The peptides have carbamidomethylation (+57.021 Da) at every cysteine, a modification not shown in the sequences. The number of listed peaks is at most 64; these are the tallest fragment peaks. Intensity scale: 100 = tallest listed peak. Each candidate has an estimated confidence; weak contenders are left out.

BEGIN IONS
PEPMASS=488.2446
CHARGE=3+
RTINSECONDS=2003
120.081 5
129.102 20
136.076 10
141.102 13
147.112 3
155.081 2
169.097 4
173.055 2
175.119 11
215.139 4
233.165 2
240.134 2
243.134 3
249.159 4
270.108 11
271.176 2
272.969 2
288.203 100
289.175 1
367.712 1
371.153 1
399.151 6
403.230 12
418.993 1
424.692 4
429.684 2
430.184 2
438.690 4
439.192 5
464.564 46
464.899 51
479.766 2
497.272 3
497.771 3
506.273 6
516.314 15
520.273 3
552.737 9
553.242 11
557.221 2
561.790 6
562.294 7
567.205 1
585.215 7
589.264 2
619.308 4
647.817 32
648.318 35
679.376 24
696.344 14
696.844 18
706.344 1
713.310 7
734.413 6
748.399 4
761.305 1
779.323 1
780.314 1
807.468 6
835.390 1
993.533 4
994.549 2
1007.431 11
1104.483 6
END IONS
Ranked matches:
#1 APGDQ(deam)GEKYIDLR: very strong, 99%
Mods: deamidation on Q5
Calculated monoisotopic mass: 1461.7100 Da
Error: +1.4 ppm
Matched intensity: 76%
Backbone bonds with an ion: 11 of 12
From protein: Cell surface glycoprotein MUC18 (MCAM, P43121)
Residues: 633-645
Protein's organism: Homo sapiens
Measured neutral mass: 1461.712 Da
Order not shown by the fragments: G6-E7
Peak assignments: y1 +R (175.119), y2 +L (288.203), y3 +D (403.230), y4 +I (516.314), y5 +Y (679.376), y6 +K (807.468), y8 +GE (993.533), y8^2 (497.272), y9^2 +Q(deam) (561.790), y10^2 +D (619.308), y11^2 +G (647.817), y12^2 +P (696.344), y12^3 (464.564), b2 +AP (169.097), y2-17 (271.176), a2 (141.102), internal PG (155.081), internal GD (173.055), internal PGD (270.108), internal PGDQ(deam) (399.151), internal KYID (520.273), internal PGDQ(deam)GE (585.215), imm. Y (136.076), y12^3 iso1 (464.899), y8^2 iso1 (497.771), y9^2 iso1 (562.294), y11^2 iso1 (648.318), y12^2 iso1 (696.844)

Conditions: The analysed material came from Homo sapiens. Proteins were digested with trypsin. Fragmentation mode: HCD.